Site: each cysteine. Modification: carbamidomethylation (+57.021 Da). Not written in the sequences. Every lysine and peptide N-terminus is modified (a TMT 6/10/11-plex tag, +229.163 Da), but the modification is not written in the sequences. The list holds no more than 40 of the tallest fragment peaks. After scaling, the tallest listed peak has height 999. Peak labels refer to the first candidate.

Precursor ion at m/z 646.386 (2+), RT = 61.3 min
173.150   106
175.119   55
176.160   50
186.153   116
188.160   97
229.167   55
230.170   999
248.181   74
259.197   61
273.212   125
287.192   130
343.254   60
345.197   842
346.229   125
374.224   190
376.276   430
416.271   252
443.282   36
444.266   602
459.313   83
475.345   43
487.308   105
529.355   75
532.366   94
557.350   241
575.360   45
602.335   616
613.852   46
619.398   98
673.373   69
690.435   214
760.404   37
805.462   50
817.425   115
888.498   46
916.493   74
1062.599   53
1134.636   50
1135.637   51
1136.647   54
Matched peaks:
y1	376.276
y2	475.345
y3	532.366
y4	619.398
y5	690.435
y6	805.462
b1	287.192
b2	374.224
b3	487.308
b4	602.335
b5	673.373
b6	760.404
b7	817.425
b8	916.493
a1	259.197
a2	346.229
a3	459.313
a8	888.498
whole tag	230.170
Candidate sequences:
1) GSLDASGVK (confidence 99%)
Mods: only the fixed ones
Intensity explained: 54%
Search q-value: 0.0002
Source protein: Small ribosomal subunit protein uS12c (rps12, Q4G344)
Location: 100-108
Species: Emiliania huxleyi
Precursor neutral mass: 1290.757 Da
Order not shown by the fragments: none

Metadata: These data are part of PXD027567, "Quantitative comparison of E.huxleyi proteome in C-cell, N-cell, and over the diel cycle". The specimen is from Emiliania huxleyi. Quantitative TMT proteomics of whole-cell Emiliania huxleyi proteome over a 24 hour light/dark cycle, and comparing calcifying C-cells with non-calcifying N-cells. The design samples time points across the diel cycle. The digesting enzyme was trypsin. Data were collected with HCD fragmentation on Q Exactive HF.